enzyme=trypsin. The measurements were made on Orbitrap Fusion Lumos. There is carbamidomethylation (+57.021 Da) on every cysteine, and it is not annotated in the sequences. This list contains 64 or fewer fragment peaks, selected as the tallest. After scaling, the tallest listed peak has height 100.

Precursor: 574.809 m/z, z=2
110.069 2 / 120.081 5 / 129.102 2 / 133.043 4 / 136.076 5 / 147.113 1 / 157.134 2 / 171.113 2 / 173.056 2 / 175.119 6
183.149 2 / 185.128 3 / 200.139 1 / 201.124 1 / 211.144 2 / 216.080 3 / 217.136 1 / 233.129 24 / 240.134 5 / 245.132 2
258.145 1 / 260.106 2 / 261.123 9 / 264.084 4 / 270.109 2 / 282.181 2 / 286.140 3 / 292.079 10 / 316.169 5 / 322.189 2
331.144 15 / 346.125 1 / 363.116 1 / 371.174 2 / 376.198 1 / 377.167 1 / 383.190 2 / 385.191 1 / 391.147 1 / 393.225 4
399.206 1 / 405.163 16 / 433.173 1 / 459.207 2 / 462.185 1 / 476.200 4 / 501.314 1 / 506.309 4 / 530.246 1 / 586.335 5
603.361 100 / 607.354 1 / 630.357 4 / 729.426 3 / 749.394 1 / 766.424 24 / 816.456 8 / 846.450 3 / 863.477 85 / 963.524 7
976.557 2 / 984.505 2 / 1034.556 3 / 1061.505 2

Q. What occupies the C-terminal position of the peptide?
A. Arginine (R).

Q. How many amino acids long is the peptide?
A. It contains 10 residues.

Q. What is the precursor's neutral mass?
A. The neutral mass is 1147.603 Da, from (m/z − 1.00728) × 2.

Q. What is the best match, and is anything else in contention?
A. GDLPYPLAFR (confident)

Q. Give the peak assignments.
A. y5 (603.361), y7 (863.477), y6 (766.424), int(PY-CO) (233.129), int(PY) (261.123), y1 (175.119), immonium F (120.081), y5-NH3 (586.335), immonium Y (136.076), y4 (506.309), y3 (393.225), y7-NH3 (846.450), b3 (286.140), int(LP) (211.144), int(PLA) (282.181), int(LP-CO) (183.149), y8 (976.557), b2 (173.056), b4 (383.190), y2 (322.189), a3 (258.145), y6-NH3 (749.394), y3-NH3 (376.198)
Probably co-isolated: LAFSVENVLR/2 at m/z 574.33, with b2 (185.128), y4 (501.314), y5 (630.357), y6 (729.426), y7 (816.456), y8 (963.524), y9 (1034.556)